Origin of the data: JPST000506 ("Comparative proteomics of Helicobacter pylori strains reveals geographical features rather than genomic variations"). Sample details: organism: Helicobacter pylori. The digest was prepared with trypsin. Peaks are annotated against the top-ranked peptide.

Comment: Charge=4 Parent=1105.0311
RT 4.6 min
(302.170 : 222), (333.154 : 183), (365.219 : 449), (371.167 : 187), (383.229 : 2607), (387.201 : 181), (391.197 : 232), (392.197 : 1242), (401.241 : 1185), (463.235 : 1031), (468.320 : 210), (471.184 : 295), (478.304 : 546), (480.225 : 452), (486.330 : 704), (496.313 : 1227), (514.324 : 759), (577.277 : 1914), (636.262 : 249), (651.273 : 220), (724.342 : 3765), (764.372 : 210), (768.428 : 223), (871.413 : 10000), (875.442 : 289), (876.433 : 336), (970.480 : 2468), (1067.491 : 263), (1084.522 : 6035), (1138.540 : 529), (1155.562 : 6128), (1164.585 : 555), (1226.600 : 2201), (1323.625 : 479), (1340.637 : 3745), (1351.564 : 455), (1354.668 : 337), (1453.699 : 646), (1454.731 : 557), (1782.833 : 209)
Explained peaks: none made
Candidate sequences: no peptide assigned
Measured neutral mass: 4416.095 Da